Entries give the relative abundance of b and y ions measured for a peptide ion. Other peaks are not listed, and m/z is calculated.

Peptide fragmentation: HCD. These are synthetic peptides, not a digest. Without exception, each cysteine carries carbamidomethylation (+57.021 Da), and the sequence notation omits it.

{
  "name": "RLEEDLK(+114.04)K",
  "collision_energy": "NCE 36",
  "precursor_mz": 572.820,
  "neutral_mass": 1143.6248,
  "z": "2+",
  "mz_values": [147.1128, 270.1924, 389.2507, 399.2350, 499.7669, 502.3347, 528.2776, 617.3617, 643.3046, 746.4043, 756.3887, 875.4469, 988.5309, 998.5266],
  "intensity_values": [25, 2, 18, 6, 4, 9, 7, 2, 100, 2, 47, 1, 2, 22],
  "assignment": ["y1", "b2", "y2", "b3", "b7 2+", "y3", "b4", "y4", "b5", "y5", "b6", "y6", "y7", "b7"]
}

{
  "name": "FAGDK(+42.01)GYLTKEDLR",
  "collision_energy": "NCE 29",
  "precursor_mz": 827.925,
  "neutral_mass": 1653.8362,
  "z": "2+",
  "mz_values": [175.1190, 219.1128, 276.1343, 288.2030, 391.1612, 403.2299, 532.2725, 547.7957, 561.2667, 618.2882, 632.8484, 660.3675, 690.3619, 718.8726, 754.3912, 761.4152, 781.3515, 874.4993, 894.4356, 995.4833, 1037.5626, 1094.5841, 1252.6208, 1264.6896, 1367.6478, 1379.7166, 1436.7380, 1480.7318],
  "intensity_values": [10, 10, 1, 100, 7, 8, 11, 2, 8, 4, 43, 13, 8, 52, 27, 29, 6, 30, 3, 1, 14, 53, 3, 13, 30, 3, 9, 1],
  "assignment": ["y1", "b2", "b3", "y2", "b4", "y3", "y4", "y9 2+", "b5", "b6", "y10 2+", "y5", "y11 2+", "y12 2+", "y13 2+", "y6", "b7", "y7", "b8", "b9", "y8", "y9", "b11", "y10", "b12", "y11", "y12", "b13"]
}

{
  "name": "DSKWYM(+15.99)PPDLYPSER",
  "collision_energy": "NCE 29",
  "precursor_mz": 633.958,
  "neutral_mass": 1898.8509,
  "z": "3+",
  "mz_values": [175.1190, 203.0663, 244.6268, 326.1585, 331.1612, 391.1936, 414.1733, 462.6996, 488.2463, 488.7404, 517.2405, 537.2667, 568.7395, 610.7844, 625.2816, 651.3097, 680.3038, 764.3937, 827.3392, 849.4033, 879.4207, 976.4734, 1073.5262, 1136.4717, 1249.5558],
  "intensity_values": [8, 4, 14, 5, 2, 6, 11, 1, 79, 12, 4, 100, 3, 2, 8, 27, 14, 20, 26, 2, 13, 24, 19, 7, 6],
  "assignment": ["y1", "b2", "y4 2+", "y5 2+", "b3", "y3", "b6 2+", "b7 2+", "y4", "y8 2+", "b4", "y9 2+", "b9 2+", "y10 2+", "b10 2+", "y5", "b5", "y6", "b6", "y13 2+", "y7", "y8", "y9", "b9", "b10"]
}

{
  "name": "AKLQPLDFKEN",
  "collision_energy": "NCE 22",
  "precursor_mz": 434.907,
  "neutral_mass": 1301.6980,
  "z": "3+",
  "mz_values": [133.0608, 200.1394, 221.1446, 262.1034, 269.1370, 269.6710, 313.2234, 326.2130, 326.6505, 383.7265, 390.1983, 431.7189, 441.2820, 521.3082, 537.2667, 538.3348, 585.8295, 616.3377, 651.4188, 652.2937, 765.3777, 862.4305],
  "intensity_values": [3, 9, 5, 2, 5, 38, 4, 11, 7, 4, 14, 48, 55, 6, 27, 42, 1, 3, 2, 100, 5, 4],
  "assignment": ["y1", "b2", "b4 2+", "y2", "y4 2+", "b5 2+", "b3", "b6 2+", "y5 2+", "b7 2+", "y3", "y7 2+", "b4", "b9 2+", "y4", "b5", "b10 2+", "y10 2+", "b6", "y5", "y6", "y7"]
}

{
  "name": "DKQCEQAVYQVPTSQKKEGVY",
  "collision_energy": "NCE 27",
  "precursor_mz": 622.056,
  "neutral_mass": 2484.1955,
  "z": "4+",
  "mz_values": [182.0812, 244.1292, 331.1341, 372.1878, 395.1634, 430.6820, 467.2137, 480.2162, 509.5998, 520.2745, 532.2184, 542.6226, 561.7479, 568.8010, 595.3086, 618.3351, 661.2610, 682.3644, 723.4036, 763.8961, 789.3196, 813.4303, 848.9489, 851.4622, 860.3567, 938.4942, 959.4251, 1039.5419, 1136.5946, 1235.6631],
  "intensity_values": [7, 4, 4, 2, 12, 24, 1, 6, 12, 2, 3, 3, 2, 62, 4, 38, 8, 33, 4, 100, 10, 27, 12, 2, 35, 2, 14, 2, 26, 2],
  "assignment": ["y1", "b2", "b5 2+", "b3", "b6 2+", "b7 2+", "y4", "b8 2+", "y13 3+", "y9 2+", "b4", "y14 3+", "b9 2+", "y10 2+", "y5", "y11 2+", "b5", "y12 2+", "y6", "y13 2+", "b6", "y14 2+", "y15 2+", "y7", "b7", "y8", "b8", "y9", "y10", "y11"]
}

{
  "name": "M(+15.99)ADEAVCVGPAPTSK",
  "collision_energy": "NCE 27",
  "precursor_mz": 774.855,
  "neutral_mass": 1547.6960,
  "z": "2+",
  "mz_values": [147.1128, 219.0798, 234.1448, 334.1067, 335.1925, 432.2453, 463.1493, 503.2824, 508.2657, 534.1865, 600.3351, 633.2549, 657.3566, 756.4250, 793.2855, 892.3539, 916.4557, 949.3754, 1015.5241, 1086.5612, 1117.4652, 1215.6038, 1315.5657, 1330.6307, 1401.6678],
  "intensity_values": [3, 34, 8, 22, 2, 63, 27, 3, 1, 36, 28, 31, 98, 28, 14, 19, 100, 7, 55, 37, 10, 20, 2, 24, 4],
  "assignment": ["y1", "b2", "y2", "b3", "y3", "y4", "b4", "y5", "y10 2+", "b5", "y6", "b6", "y7", "y8", "b7", "b8", "y9", "b9", "y10", "y11", "b11", "y12", "b13", "y13", "y14"]
}

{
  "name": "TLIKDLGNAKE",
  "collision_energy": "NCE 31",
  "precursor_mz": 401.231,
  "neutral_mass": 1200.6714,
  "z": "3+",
  "mz_values": [148.0604, 215.1390, 231.1214, 276.1554, 286.1761, 347.1925, 437.7351, 461.2354, 494.2771, 518.2569, 550.8192, 571.3450, 631.3409, 684.4291, 741.4505, 746.3679, 874.4629, 987.5469],
  "intensity_values": [34, 52, 2, 45, 2, 27, 100, 18, 70, 49, 13, 11, 29, 2, 2, 99, 38, 2],
  "assignment": ["y1", "b2", "y4 2+", "y2", "b5 2+", "y3", "y8 2+", "y4", "y9 2+", "y5", "y10 2+", "b5", "y6", "b6", "b7", "y7", "y8", "y9"]
}

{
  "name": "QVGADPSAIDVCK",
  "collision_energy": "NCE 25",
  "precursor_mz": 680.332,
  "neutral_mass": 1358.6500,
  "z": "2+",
  "mz_values": [147.1128, 228.1343, 285.1557, 307.1435, 356.1928, 406.2119, 445.2260, 471.2198, 502.7395, 521.2388, 566.7688, 616.3030, 634.3229, 705.3600, 792.3920, 889.4448, 1004.4717, 1075.5088, 1132.5303, 1231.5988],
  "intensity_values": [3, 17, 3, 10, 3, 6, 27, 7, 7, 13, 2, 3, 8, 7, 6, 100, 26, 4, 53, 3],
  "assignment": ["y1", "b2", "b3", "y2", "b4", "y3", "y8 2+", "b5", "y9 2+", "y4", "y11 2+", "y12 2+", "y5", "y6", "y7", "y8", "y9", "y10", "y11", "y12"]
}

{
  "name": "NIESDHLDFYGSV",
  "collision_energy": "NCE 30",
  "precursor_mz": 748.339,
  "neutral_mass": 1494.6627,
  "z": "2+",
  "mz_values": [118.0863, 205.1183, 228.1343, 262.1397, 357.1768, 425.2031, 536.2407, 696.2947, 809.3788, 924.4058, 1071.4741, 1139.5004, 1234.5375, 1268.5430, 1291.5590],
  "intensity_values": [48, 94, 52, 28, 9, 8, 6, 23, 20, 60, 100, 9, 44, 26, 38],
  "assignment": ["y1", "y2", "b2", "y3", "b3", "y4", "b9 2+", "b6", "b7", "b8", "b9", "y10", "b10", "y11", "b11"]
}

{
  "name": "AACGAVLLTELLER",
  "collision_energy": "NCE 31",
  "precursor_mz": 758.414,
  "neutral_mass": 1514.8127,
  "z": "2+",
  "mz_values": [143.0815, 175.1190, 303.1122, 304.1616, 360.1336, 417.2456, 431.1707, 530.2391, 530.3297, 643.3232, 659.3723, 687.3765, 756.4073, 760.4199, 873.5040, 986.5881, 1085.6565, 1156.6936, 1213.7151, 1373.7457],
  "intensity_values": [5, 7, 15, 7, 15, 7, 31, 19, 9, 10, 14, 3, 4, 51, 64, 100, 58, 14, 37, 4],
  "assignment": ["b2", "y1", "b3", "y2", "b4", "y3", "b5", "b6", "y4", "b7", "y5", "y12 2+", "b8", "y6", "y7", "y8", "y9", "y10", "y11", "y12"]
}

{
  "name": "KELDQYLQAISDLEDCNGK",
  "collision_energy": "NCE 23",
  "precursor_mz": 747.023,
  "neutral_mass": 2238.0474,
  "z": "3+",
  "mz_values": [147.1128, 204.1343, 318.1772, 371.2289, 389.1925, 418.1844, 445.7346, 475.6978, 478.2079, 486.2558, 509.7638, 519.2139, 545.2824, 575.7559, 593.2348, 601.8244, 611.2744, 614.3144, 645.3405, 675.3037, 702.8539, 722.2774, 759.3959, 777.3777, 823.9172, 835.3615, 881.4307, 890.4618, 950.3884, 1018.5204, 1037.4204, 1089.5575, 1150.5045, 1202.6416, 1221.5416, 1289.6736, 1349.6002, 1404.7006],
  "intensity_values": [3, 4, 4, 3, 4, 5, 7, 2, 6, 3, 20, 10, 67, 9, 23, 25, 4, 7, 15, 4, 18, 48, 6, 16, 2, 20, 2, 23, 35, 16, 100, 55, 17, 14, 13, 2, 3, 4],
  "assignment": ["y1", "y2", "y3", "b3", "b6 2+", "y7 2+", "b7 2+", "y8 2+", "y4", "b4", "b8 2+", "y9 2+", "b9 2+", "y10 2+", "y5", "b10 2+", "y11 2+", "b5", "b11 2+", "y12 2+", "b12 2+", "y6", "b13 2+", "b6", "b14 2+", "y7", "b15 2+", "b7", "y8", "b8", "y9", "b9", "y10", "b10", "y11", "b11", "y12", "b12"]
}